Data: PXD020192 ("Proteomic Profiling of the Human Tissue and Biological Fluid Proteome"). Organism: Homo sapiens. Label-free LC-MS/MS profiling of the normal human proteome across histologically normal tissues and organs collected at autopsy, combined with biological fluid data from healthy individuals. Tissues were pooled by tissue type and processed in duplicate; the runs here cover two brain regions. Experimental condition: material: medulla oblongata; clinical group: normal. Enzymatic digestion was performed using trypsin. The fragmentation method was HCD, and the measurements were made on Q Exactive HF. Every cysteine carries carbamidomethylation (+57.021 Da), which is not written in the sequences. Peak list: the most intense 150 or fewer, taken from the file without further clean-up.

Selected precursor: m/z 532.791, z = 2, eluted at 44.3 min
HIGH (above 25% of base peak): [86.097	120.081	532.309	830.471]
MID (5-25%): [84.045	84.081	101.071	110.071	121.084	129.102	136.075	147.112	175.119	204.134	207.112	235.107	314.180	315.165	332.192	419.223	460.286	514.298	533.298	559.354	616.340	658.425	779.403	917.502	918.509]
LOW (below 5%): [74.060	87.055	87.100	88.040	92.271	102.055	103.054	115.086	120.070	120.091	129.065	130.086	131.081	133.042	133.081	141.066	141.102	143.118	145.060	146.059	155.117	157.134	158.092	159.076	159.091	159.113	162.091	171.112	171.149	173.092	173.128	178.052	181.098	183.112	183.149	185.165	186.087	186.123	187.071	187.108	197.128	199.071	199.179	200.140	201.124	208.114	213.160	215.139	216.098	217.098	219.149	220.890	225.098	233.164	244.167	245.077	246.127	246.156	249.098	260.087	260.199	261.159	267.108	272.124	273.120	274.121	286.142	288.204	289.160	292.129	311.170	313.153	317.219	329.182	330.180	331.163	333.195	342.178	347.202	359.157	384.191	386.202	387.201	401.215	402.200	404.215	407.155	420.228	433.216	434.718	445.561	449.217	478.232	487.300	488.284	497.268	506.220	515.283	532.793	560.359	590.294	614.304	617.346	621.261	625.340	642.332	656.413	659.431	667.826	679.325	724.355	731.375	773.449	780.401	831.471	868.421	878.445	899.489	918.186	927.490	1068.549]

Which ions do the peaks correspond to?
Imm-T (74.060), Imm-L/I (86.097), Imm-L/I+i (87.100), Imm-D (88.040), Imm-F (120.081), Imm-F+i (121.084), int. SG (145.060), y1-17 (158.092), int. TA (173.092), y1 (175.119), int. VL-28 (185.165), int. LT-18 (197.128), a2 (207.112), a2+i (208.114), int. VL (213.160), int. LT (215.139), b2-18 (217.098), b2 (235.107), y2 (246.156), int. SGD (260.087), int. GDV (272.124), b3-18 (274.121), b3 (292.129), y3 (347.202), int. SGDV (359.157), b4 (407.155), y4 (460.286), a5 (478.232), b5 (506.220), precursor^2 (532.793), y5 (559.354), y5+i (560.359), y6 (658.425), y6+i (659.431), y7 (773.449), y8 (830.471), y8+i (831.471), y9-18 (899.489), y9 (917.502), y9+i (918.509)

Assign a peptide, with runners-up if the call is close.
FSGDVVLTAR
Confidence: 99%

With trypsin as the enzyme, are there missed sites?
The peptide contains none.

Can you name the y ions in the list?
y1, y2, y3, y4, y5, y6, y7, y8 and y9.

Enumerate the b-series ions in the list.
b2, b3, b4 and b5.

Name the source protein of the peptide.
Carbonyl reductase [NADPH] 1 (CBR1, P16152), residues 29 to 38; it is shared, with other genes numbering 1.